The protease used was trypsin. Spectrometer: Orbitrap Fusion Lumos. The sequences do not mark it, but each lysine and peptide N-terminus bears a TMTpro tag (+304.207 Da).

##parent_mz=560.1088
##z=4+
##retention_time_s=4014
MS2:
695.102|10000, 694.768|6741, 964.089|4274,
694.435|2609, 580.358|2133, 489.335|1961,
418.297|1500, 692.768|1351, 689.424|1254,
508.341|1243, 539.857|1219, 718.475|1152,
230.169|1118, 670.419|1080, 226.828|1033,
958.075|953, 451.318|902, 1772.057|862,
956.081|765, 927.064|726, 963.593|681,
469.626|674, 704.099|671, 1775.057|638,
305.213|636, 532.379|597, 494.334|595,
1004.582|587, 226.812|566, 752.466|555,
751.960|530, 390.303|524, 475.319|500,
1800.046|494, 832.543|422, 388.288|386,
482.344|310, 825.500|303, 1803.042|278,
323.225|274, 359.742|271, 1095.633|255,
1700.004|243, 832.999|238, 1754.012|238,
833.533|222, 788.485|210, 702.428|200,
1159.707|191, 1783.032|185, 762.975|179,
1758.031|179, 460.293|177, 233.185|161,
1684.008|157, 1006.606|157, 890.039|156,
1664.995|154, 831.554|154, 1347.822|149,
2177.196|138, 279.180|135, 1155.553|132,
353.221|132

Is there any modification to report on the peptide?
No.

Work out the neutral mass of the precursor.
It comes to 2236.406 Da, via (m/z − 1.00728) × 4.

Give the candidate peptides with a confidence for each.
LLKDGDRLPIGK, probability 0.99

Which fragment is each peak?
305.213 = tag ion | 359.742 = y4^2+ | 390.303 = a1 | 418.297 = b1 | 451.318 = y1 | 469.626 = b7^3+ | 482.344 = b3^2+ | 494.334 = y6^2+ | 508.341 = y2 | 539.857 = b4^2+ | 580.358 = y8^2+ | 718.475 = y4 | 751.960 = b8-NH3^2+ | 752.466 = b8-NH3^2+ isotope | 831.554 = y5 | 1159.707 = y8

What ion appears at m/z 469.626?
The annotation at m/z 469.626 is b7^3+, which stands for the first 7 residues (LLKDGDR), charge 3+.

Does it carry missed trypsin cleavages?
Count: 2. Location: after K3 and R7.